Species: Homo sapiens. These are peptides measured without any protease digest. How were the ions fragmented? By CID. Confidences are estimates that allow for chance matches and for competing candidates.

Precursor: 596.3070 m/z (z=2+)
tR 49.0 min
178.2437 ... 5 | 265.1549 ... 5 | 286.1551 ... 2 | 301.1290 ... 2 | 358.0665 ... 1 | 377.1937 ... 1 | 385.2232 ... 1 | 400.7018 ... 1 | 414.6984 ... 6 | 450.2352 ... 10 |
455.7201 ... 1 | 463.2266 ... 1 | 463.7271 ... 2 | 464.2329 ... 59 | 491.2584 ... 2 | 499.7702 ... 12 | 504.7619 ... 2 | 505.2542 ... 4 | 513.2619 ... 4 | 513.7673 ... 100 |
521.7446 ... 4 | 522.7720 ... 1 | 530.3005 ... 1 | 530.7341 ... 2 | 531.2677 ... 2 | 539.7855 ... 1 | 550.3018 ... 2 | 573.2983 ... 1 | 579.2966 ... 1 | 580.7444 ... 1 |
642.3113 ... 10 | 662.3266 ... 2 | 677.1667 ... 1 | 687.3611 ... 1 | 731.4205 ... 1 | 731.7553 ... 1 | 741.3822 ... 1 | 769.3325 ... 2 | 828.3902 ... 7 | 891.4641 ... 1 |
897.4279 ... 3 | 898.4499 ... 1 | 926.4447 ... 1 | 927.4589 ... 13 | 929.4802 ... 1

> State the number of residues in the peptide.
The peptide is 9 residues long.

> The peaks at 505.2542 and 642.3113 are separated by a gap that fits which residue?
A difference of 137.0571 is observed; it matches histidine (H), residue mass 137.0589.

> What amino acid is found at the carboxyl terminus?
Phenylalanine, i.e. F.

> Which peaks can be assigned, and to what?
513.7673 (b8^2) | 464.2329 (b7^2) | 927.4589 (b7) | 642.3113 (b5) | 828.3902 (b6) | 414.6984 (b6^2) | 265.1549 (y2) | 505.2542 (b4) | 550.3018 (y4) | 504.7619 (b8-H2O^2) | 286.1551 (int(WV)) | 385.2232 (int(WVV)) | 455.7201 (b7-NH3^2) | 687.3611 (y5) | 377.1937 (b3)

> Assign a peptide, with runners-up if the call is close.
GYRQHWVVF
Posterior probability: 0.99

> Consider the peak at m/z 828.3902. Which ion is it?
The identity of the m/z 828.3902 peak is b6: the first 6 residues (GYRQHW), charge 1+.

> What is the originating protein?
Fermitin family homolog 3 (FERMT3, Q86UX7), residues 372 to 380.

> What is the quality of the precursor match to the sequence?
Taking 596.3065 as the calculated m/z, the error equals +0.8 ppm.

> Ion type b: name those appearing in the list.
b3, b4, b5, b6, b7 and b8.